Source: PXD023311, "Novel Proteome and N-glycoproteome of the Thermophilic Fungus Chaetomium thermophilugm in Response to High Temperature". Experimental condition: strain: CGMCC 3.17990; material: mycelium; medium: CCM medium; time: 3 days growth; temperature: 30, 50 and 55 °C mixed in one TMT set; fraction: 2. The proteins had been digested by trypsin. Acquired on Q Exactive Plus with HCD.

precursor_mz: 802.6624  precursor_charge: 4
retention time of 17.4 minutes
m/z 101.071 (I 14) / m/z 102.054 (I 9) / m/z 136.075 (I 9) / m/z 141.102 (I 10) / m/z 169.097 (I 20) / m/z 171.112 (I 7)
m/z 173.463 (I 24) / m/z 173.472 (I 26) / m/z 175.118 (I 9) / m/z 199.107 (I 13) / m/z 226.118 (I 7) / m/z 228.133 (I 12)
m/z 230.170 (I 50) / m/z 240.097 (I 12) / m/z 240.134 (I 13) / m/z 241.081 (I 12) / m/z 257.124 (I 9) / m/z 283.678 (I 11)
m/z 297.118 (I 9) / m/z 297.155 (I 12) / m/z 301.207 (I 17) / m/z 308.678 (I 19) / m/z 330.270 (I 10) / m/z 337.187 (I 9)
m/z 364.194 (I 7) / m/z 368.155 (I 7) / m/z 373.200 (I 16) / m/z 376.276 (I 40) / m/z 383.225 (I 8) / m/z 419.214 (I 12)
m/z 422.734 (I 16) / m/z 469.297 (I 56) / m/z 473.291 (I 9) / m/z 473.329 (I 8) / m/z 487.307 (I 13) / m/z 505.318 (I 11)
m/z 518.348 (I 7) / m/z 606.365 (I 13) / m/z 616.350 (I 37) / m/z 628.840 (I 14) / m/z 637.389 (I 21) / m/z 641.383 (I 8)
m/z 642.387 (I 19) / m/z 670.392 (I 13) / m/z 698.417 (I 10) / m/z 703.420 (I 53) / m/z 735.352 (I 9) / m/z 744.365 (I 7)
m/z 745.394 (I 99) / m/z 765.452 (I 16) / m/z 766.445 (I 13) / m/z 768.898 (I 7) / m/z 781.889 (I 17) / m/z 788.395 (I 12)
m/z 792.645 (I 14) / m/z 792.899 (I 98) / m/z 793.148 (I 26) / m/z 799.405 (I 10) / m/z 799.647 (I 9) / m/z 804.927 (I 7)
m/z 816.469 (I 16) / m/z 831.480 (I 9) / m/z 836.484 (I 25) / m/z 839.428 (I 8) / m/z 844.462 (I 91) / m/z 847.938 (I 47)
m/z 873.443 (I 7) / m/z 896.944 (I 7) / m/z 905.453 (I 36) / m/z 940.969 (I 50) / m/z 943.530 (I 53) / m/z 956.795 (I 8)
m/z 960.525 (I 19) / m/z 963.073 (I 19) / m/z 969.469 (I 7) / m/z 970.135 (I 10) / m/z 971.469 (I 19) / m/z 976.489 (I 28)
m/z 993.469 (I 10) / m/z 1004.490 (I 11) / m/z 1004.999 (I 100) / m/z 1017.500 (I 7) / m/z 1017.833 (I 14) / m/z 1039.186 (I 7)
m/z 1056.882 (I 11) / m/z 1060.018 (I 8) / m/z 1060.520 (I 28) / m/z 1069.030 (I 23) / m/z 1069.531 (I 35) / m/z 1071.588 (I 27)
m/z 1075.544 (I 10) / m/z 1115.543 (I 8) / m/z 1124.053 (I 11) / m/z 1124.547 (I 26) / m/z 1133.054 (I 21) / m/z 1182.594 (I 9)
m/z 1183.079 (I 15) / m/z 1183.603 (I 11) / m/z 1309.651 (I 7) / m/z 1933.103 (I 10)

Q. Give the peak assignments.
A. 376.276 = y1, 505.318 = y2, 606.365 = y3, 703.420 = y4, 831.480 = y5, 960.525 = y6, 1075.544 = y7, 1309.651 = y9, 768.898 = y11++, 847.938 = y13++, 905.453 = y14++, 940.969 = y15++, 976.489 = y16++, 1004.999 = y17++, 1069.030 = y18++, 1133.054 = y19++, 1182.594 = y20++, 616.350 = b3, 308.678 = b3++, 745.394 = b4, 373.200 = b4++, 844.462 = b5, 422.734 = b5++, 943.530 = b6, 1071.588 = b7, 628.840 = b9++, 487.307 = y2-H2O, 839.428 = y13-NH3++, 896.944 = y14-NH3++, 1060.018 = y18-H2O++, 1060.520 = y18-NH3++, 1124.053 = y19-H2O++, 241.081 = b2-H2O, 364.194 = b4-H2O++, 102.054 = a1, 816.469 = a5, 171.112 = internal PT-CO, 199.107 = internal PT, 226.118 = internal QP, 228.133 = internal VQ, 257.124 = internal QQ, 101.071 = Imm-Q, 230.170 = whole tag, 1069.531 = y18++ isotope, 1124.547 = y19-H2O++ isotope

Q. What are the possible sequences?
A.
- [+42.0106]-SEK[+229.1629]EVVQQGAADSAARPHDEQPTEK[+229.1629] 0.99